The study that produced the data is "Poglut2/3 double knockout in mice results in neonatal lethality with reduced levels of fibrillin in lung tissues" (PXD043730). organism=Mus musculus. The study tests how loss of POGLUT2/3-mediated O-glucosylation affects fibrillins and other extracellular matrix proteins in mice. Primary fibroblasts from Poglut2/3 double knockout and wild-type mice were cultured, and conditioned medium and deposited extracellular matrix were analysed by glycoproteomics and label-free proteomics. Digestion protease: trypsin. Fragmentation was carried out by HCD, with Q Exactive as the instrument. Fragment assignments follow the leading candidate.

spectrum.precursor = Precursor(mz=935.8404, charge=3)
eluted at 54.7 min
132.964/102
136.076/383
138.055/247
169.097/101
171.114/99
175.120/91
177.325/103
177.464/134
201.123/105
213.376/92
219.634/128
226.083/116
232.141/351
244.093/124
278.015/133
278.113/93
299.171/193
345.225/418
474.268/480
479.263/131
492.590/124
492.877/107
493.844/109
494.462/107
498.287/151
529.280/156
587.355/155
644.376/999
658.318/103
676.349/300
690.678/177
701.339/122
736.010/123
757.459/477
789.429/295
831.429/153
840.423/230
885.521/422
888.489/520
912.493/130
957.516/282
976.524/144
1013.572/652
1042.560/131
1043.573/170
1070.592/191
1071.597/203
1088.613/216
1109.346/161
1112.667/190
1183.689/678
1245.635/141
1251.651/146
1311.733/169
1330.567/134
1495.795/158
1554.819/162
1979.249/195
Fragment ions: y1 = 175.12, y2 = 232.14, y3 = 345.23, y4 = 474.27, y5 = 587.36, y6 = 644.38, y7 = 757.46, y8 = 885.52, y9 = 1013.57, y11 = 1183.69, y12 = 1311.73, y14 = 1554.82, b5 = 529.28, b6 = 676.35, b7 = 789.43, b8 = 888.49, b10 = 1088.61, b11 = 1251.65, b15²⁺ = 840.42, y9-H2O²⁺ = 498.29, b6-H2O = 658.32, b9-H2O = 957.52, b9-H2O²⁺ = 479.26, b10-H2O = 1070.59, b10-NH3 = 1071.60, b15-H2O²⁺ = 831.43, internal GI = 171.11, internal SI = 201.12, internal NE-H2O = 226.08, internal NE = 244.09, internal YN = 278.11, internal QGI = 299.17, imm(Y) = 136.08
Likeliest peptide: [Carbamidomethyl]-KGSQAFLVSIYNEQGIQQLGLELGR
Match confidence: tentative, 55%
Lower-ranked matches: K[Carbamidomethyl]GSQAFLVSIYNEQGIQQLGLELGR [speculative, 20%]
Positional isomers that this scan does not fully resolve.
Neutral mass: 2804.499 Da